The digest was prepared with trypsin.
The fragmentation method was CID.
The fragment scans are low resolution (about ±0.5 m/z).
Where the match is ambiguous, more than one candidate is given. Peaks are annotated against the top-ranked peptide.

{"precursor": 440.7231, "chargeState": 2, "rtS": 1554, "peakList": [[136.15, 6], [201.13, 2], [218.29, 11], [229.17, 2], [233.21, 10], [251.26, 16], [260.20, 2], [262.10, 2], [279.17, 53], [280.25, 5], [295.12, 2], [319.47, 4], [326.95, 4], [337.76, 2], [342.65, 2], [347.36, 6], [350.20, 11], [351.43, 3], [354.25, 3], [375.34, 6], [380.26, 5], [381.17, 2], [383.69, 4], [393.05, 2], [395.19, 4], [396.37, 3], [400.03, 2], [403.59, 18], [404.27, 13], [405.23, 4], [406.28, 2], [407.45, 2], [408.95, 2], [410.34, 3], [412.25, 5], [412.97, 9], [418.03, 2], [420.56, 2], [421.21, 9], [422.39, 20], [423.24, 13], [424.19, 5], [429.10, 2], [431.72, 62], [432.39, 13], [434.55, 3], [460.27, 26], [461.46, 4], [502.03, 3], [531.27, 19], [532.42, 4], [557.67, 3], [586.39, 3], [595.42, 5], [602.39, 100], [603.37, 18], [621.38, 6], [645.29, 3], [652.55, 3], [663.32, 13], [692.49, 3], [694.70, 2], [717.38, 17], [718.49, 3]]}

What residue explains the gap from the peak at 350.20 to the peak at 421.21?
The two peaks differ by 71.01; this matches alanine (A), residue mass 71.04.

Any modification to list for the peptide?
No, none to report.

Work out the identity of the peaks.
{"218.29": "y2", "347.36": "y3", "460.27": "y4", "531.27": "y5", "602.39": "y6", "717.38": "y7", "279.17": "b2", "350.20": "b3", "421.21": "b4", "663.32": "b6", "645.29": "b6-18", "251.26": "a2", "431.72": "precursor-18^2", "461.46": "y4 M+1", "532.42": "y5 M+1", "603.37": "y6 M+1", "718.49": "y7 M+1"}

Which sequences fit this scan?
YDAALEAK
Confidence in the match: 0.99
Competing matches: none found

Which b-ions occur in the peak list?
b2, b3, b4 and b6.

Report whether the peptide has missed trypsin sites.
Zero missed sites.